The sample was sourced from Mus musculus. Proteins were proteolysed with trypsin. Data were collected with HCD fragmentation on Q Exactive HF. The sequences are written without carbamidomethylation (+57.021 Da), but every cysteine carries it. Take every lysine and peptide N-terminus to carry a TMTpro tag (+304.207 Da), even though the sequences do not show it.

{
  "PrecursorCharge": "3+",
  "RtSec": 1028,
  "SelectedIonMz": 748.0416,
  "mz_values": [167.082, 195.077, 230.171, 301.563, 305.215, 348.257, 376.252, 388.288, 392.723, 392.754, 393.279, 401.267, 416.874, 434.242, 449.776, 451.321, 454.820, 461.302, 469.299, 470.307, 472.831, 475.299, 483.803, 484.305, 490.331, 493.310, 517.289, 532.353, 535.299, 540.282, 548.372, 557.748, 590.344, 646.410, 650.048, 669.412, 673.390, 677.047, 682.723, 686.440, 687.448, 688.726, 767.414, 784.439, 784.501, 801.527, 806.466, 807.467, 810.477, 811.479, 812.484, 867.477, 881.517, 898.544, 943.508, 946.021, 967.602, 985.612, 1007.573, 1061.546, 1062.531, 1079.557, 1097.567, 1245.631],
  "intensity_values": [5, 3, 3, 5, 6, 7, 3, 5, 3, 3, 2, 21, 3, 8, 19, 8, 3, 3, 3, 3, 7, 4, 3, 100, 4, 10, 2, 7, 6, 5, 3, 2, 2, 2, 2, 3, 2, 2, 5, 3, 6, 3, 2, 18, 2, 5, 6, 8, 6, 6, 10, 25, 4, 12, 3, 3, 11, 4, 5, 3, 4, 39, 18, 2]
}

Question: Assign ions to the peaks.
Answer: y1 +K at 451.321 | y4 +PPR at 801.527 | y4^2 at 401.267 | b1 +A at 376.252 | b2 +R at 532.353 | b3 +H at 669.412 | b4 +D at 784.439 | b4^2 at 392.723 | y3-NH3 at 687.448 | y4-NH3 at 784.501 | y4-NH3^2 at 392.754 | y6-H3PO4 at 967.602 | y6-H3PO4^2 at 484.305 | y8-H3PO4^2 at 590.344 | b4-NH3 at 767.414 | b5-H3PO4 at 867.477 | b5-H3PO4^2 at 434.242 | b7-H3PO4 at 1079.557 | b7-H3PO4^2 at 540.282 | a1 at 348.257 | cleaved tag at 305.215

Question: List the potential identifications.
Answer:
1) ARHDT[Phospho]PDPS[Phospho]PPRK (prob. 99%)

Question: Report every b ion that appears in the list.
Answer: b1, b2, b3 and b4.

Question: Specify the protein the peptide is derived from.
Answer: BUD13 homolog (Bud13, Q8R149), residues 140 to 152.